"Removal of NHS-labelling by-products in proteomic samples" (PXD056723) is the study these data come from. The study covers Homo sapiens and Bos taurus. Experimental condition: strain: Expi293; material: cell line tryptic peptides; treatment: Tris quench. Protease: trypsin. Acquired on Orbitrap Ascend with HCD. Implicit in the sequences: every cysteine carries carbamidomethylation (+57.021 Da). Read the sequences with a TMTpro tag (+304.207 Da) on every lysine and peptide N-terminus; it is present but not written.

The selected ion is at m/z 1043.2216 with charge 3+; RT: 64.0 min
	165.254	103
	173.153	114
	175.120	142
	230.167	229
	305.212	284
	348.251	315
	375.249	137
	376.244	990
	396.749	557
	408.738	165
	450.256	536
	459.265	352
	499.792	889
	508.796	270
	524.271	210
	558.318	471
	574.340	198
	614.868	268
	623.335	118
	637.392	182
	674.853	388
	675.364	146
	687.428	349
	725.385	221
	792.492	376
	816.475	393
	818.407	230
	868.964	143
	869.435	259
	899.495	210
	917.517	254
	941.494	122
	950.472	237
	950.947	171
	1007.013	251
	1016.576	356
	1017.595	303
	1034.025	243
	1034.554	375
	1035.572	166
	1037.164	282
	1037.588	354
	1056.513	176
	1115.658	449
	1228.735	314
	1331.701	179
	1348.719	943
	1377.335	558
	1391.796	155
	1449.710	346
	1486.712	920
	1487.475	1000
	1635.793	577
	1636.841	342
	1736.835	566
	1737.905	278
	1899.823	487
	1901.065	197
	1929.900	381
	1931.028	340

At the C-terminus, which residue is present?
The residue is arginine (R).

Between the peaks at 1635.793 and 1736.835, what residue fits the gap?
Observed difference: 101.042. Matching residue: threonine (T). Residue mass: 101.048.

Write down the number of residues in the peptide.
The peptide is 23 residues long.

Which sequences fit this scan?
#1 APTIETVVLYTGETPSEQDQGKR, probability 99%

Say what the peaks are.
- 175.120: y1
- 305.212: tag ion
- 348.251: a1
- 376.244: b1
- 396.749: y4^2
- 574.340: b3
- 674.853: y9^2
- 687.428: b4
- 725.385: y10^2
- 792.492: y4
- 816.475: b5
- 818.407: y12^2
- 899.495: b6-H2O
- 917.517: b6
- 950.472: y14^2
- 1007.013: y15^2
- 1016.576: b7
- 1017.595: y6-H2O
- 1035.572: y6
- 1115.658: b8
- 1228.735: b9
- 1331.701: y9-NH3
- 1348.719: y9
- 1391.796: b10
- 1635.793: y12
- 1736.835: y13

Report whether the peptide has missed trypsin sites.
After K22; 1 in total.

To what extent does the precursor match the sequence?
That is an error of -8.4 ppm, since the calculated m/z is 1043.2304.

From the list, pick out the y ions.
y1, y4, y6, y9, y10, y12, y13, y14 and y15.